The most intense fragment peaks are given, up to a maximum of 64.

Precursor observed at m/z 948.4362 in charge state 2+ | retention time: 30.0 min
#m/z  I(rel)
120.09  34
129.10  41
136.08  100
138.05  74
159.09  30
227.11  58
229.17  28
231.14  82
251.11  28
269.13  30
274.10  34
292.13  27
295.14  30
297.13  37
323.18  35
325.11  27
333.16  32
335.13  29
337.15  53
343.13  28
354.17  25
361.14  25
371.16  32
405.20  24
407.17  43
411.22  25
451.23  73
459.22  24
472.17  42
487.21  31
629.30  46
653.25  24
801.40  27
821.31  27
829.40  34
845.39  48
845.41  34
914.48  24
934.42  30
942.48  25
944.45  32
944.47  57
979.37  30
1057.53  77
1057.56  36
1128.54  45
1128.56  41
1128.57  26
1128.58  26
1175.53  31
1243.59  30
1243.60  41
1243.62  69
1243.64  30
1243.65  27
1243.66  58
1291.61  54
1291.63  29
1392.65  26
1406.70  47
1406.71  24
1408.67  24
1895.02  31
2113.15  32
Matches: {"SDGTEYWIVRNSWGEP": 0.90}
PTMs: none
Mass error: +4.9 ppm
Intensity explained: 29%
Bond coverage: 7 of 15
Source protein: Cathepsin Z (CTSZ, Q9UBR2)
Position in protein: 251-266
Observed mass: 1894.858 Da
Interpreted peaks:
- 136.08: Imm-Y
- 159.09: Imm-W
- 227.11: y2-H2O
- 274.10: int. DGT
- 343.13: b4-H2O
- 361.14: b4
- 472.17: b5-H2O
- 653.25: b6
- 821.31: b7-H2O
- 845.39: y7
- 934.42: b8-H2O
- 944.45: y8
- 1057.53: y9
- 1243.62: y10
- 1406.70: y11
- 1408.67: b12

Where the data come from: The sample was taken from Homo sapiens. Sample details: run type: fraction series; strain: IHW09072; material: HLA-homozygous B lymphoblastoid cells; medium: RPMI with 15% fetal bovine serum and sodium pyruvate; extract: HLA-DQ-bound peptides (SPVL3 antibody affinity eluate); fraction: RP-HPLC fraction 24. Protease digestion: not performed. For these measurements the instrument was TripleTOF 5600.